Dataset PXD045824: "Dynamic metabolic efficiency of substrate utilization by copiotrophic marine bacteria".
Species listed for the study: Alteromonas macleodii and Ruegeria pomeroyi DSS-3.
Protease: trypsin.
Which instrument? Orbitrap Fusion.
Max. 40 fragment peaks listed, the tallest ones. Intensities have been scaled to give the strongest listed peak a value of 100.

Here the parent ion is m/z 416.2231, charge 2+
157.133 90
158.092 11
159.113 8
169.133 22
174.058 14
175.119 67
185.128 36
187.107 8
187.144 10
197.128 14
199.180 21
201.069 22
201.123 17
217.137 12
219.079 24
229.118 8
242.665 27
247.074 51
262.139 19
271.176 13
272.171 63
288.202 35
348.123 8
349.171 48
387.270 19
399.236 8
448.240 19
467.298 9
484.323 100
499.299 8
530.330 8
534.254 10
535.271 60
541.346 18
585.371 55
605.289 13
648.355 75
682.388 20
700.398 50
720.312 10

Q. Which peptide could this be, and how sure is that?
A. MDTPVLR
Estimated confidence: 0.99

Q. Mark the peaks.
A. 158.092 y1-NH3+ | 169.133 internal PV-CO | 175.119 y1+ | 197.128 internal PV | 219.079 a2+ | 242.665 y4++ | 247.074 b2+ | 271.176 y2-NH3+ | 288.202 y2+ | 348.123 b3+ | 387.270 y3+ | 467.298 y4-NH3+ | 484.323 y4+ | 585.371 y5+ | 682.388 y6-H2O+ | 700.398 y6+
Probable second peptide in the scan: ALLSVSDK (2+, m/z 416.74): 185.128 b2+ | 262.139 y2+ | 349.171 y3+ | 448.240 y4+ | 535.271 y5+ | 648.355 y6+